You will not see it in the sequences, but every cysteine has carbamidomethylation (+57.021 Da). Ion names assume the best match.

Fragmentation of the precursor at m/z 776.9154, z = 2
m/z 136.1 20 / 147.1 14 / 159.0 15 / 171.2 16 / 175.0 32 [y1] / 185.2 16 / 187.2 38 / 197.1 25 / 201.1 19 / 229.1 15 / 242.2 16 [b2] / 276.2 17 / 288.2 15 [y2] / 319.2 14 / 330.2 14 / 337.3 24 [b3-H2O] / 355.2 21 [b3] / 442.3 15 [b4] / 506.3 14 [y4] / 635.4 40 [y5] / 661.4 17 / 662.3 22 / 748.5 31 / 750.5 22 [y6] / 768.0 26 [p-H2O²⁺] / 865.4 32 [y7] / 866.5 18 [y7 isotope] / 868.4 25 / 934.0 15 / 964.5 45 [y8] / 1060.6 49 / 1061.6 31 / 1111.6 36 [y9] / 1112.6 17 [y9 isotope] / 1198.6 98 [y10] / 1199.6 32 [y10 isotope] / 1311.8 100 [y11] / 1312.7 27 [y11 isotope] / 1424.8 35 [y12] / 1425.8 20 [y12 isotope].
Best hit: KLLSFVDDEAFIR (0.90)
PTMs: none; Elemental formula: C72H113N17O21; Calculated monoisotopic mass: 1551.8297 Da; Bond coverage: 11 of 12; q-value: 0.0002; Protein: Glycogen phosphorylase, muscle form (PYGM, P11217); Location: 521-533

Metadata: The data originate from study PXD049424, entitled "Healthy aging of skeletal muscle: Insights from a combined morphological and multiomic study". This one is from Homo sapiens. Sample details: material: skeletal muscle biopsy; clinical group: healthy (no neuromuscular disorder); extract: whole tissue protein lysate, tryptic digest. Proteins were digested with trypsin. For these measurements the instrument was Orbitrap Fusion Lumos and fragmentation was done by HCD. Fragments were measured at unit resolution, so match them within 0.5 m/z.